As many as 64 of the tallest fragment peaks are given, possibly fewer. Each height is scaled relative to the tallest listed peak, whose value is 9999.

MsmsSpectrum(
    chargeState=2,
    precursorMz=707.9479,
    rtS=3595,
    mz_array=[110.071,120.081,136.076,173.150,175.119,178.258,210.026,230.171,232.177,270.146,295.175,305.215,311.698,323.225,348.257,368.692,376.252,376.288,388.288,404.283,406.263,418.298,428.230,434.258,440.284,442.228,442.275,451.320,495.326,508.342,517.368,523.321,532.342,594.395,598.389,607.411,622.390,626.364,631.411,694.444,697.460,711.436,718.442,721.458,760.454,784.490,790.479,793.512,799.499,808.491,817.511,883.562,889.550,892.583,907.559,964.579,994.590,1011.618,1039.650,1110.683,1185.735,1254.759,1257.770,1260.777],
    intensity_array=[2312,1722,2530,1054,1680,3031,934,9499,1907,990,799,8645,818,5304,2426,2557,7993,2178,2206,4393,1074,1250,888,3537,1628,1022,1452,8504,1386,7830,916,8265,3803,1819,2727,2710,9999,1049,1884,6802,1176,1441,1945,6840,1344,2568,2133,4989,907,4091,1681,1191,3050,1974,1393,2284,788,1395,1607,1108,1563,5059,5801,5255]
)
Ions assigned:
y1 451.320
y2 508.342
y3 607.411
y4 694.444
y5 793.512
y6 892.583
y7 1039.650
b1 376.252
b2 523.321
b3 622.390
b4 721.458
b5 808.491
b6 907.559
b7 964.579
b5-H2O 790.479
b6-H2O 889.550
a1 348.257
a2 495.326
a3 594.395
F immonium 120.081
cleaved tag 305.215
Likeliest peptide: [+304.2071]-AFVVSVGK[+304.2071]
Reliability: high
Mods: a TMTpro tag on the N-terminus and a TMTpro tag on K8 | Calculated mass: 1413.8841 Da | Mass error: -2.0 ppm | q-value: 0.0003 | Source protein: Obscurin (Obscn, A2AAJ9) | Residues: 17-24 | Precursor neutral mass: 1413.881 Da | Residues the ladder does not order: none

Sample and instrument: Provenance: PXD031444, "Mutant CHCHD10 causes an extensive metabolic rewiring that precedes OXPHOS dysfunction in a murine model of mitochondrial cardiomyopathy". Derived from Mus musculus. Conditions of this sample: material: heart. The proteins underwent trypsin digestion. Acquisition: HCD on Orbitrap Fusion Lumos.